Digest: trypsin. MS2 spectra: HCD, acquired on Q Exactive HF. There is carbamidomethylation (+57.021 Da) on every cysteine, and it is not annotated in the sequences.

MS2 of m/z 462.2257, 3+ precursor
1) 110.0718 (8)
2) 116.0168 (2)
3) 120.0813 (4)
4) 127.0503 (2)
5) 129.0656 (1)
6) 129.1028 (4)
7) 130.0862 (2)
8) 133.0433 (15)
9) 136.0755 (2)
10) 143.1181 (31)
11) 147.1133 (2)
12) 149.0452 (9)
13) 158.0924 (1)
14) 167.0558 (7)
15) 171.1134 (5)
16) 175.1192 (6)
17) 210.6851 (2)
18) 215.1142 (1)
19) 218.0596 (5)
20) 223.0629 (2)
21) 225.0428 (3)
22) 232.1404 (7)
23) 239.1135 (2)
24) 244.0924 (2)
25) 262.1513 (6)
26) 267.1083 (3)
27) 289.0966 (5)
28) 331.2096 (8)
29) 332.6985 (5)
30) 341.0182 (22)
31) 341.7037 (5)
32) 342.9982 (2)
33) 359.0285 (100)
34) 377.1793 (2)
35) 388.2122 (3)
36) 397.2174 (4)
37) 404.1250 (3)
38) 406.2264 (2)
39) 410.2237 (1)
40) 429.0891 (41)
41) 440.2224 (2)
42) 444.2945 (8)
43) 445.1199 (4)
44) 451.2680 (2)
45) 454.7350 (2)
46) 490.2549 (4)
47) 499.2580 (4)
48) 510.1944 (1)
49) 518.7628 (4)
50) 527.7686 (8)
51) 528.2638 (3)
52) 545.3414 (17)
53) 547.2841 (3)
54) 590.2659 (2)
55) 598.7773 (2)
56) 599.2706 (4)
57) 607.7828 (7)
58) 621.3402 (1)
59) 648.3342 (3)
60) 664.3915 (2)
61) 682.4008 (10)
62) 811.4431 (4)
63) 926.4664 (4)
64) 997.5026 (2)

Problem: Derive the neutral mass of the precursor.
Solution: The m/z less the proton mass (1.00728), all multiplied by 3, is 1383.655 Da.

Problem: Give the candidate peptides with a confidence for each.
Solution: GLCGADEHTIVGR, probability 0.99

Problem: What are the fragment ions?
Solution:
m/z 143.1181: a2
m/z 545.3414: y5
m/z 133.0433: immonium C(cam)
m/z 682.4008: y6
m/z 444.2945: y4
m/z 331.2096: y3
m/z 110.0718: immonium H
m/z 527.7686: y10++
m/z 232.1404: y2
m/z 607.7828: y11++
m/z 175.1192: y1
m/z 289.0966: internal CGA
m/z 341.7037: y6++
m/z 171.1134: b2
m/z 332.6985: y6-H2O++
m/z 599.2706: y11-NH3++
m/z 499.2580: y9++
m/z 926.4664: y8
m/z 397.2174: y7-H2O++
m/z 811.4431: y7
m/z 490.2549: y9-H2O++
m/z 518.7628: y10-H2O++
m/z 404.1250: internal CGAD
m/z 997.5026: y9
m/z 598.7773: y11-H2O++
m/z 454.7350: y8-H2O++
m/z 406.2264: y7++
m/z 664.3915: y6-H2O
m/z 244.0924: internal GAD
m/z 451.2680: internal HTIV
m/z 215.1142: y2-NH3
m/z 158.0924: y1-NH3

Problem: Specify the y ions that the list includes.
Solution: y1, y2, y3, y4, y5, y6, y7, y8, y9, y10 and y11.

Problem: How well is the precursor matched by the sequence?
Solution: theoretical_mz=462.2261; error=-0.9 ppm.

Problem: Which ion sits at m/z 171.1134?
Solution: m/z 171.1134 represents b2, namely the first 2 residues (GL), charge 1+.